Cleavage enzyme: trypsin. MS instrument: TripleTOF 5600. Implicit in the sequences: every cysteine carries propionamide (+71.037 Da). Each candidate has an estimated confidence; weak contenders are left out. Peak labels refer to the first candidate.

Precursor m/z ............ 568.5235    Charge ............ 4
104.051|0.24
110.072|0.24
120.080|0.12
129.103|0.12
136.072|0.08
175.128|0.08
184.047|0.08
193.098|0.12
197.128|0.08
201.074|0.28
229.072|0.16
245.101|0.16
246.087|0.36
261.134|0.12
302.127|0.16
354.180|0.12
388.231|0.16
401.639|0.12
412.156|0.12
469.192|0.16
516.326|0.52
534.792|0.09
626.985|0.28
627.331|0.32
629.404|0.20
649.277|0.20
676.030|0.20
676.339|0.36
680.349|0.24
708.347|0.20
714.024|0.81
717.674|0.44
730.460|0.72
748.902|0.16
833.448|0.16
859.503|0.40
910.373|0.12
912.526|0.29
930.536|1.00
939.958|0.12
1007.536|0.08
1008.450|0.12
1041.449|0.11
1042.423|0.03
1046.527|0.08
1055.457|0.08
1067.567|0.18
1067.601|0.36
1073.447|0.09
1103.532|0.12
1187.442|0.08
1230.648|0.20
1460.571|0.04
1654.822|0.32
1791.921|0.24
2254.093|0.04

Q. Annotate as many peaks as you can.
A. 388.231 y3 +NVR | 516.326 y4 +K | 629.404 y5 +I | 730.460 y6 +T | 859.503 y7 +E | 930.536 y8 +A | 1067.601 y9 +H | 1230.648 y10 +Y | 680.349 y11++ +E | 1654.822 y14 +GTH | 1791.921 y15 +H | 939.958 y16++ +S | 626.985 y16+++ | 714.024 y18+++ +NF | 246.087 b2 +MN | 912.526 y8-H2O | 1187.442 b10-NH3 | 104.051 Imm-M | 110.072 Imm-H | 120.080 Imm-F

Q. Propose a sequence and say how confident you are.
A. {"MNFSHGTHEYHAETIKNVR": "almost certain"}

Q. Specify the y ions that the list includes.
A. y3, y4, y5, y6, y7, y8, y9, y10, y11, y14, y15, y16 and y18.

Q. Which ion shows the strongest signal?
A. The ion y8 gives the peak at m/z 930.536; it corresponds to the last 8 residues (AETIKNVR), charge 1+.